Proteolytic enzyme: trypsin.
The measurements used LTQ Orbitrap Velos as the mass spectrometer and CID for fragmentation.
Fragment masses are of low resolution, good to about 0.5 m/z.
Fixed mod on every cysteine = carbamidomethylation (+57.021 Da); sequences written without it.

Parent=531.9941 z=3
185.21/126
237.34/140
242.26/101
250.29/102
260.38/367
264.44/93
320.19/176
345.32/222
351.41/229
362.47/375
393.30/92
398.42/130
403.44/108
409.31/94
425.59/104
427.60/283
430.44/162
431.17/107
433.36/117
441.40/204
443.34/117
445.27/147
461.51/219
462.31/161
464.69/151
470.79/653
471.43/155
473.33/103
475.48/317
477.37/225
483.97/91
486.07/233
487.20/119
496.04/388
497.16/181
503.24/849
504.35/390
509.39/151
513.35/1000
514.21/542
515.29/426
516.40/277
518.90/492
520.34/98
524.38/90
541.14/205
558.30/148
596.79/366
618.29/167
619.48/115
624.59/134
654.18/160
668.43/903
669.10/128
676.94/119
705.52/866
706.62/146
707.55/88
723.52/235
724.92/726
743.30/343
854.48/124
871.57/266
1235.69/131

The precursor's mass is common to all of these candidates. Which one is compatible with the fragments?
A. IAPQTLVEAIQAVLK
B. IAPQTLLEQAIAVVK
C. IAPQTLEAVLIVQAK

Answer: A (IAPQTLVEAIQAVLK).

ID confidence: very strong
Fragment matches:
185.21: b2
242.26: y2-H2O
260.38: y2
362.47: b7^2
393.30: b4-NH3
430.44: y4
486.07: y9^2
518.90: b10^2
558.30: y5
618.29: b12^2
624.59: b6
705.52: y13^2
723.52: b7
724.92: b14^2
871.57: y8
1235.69: b12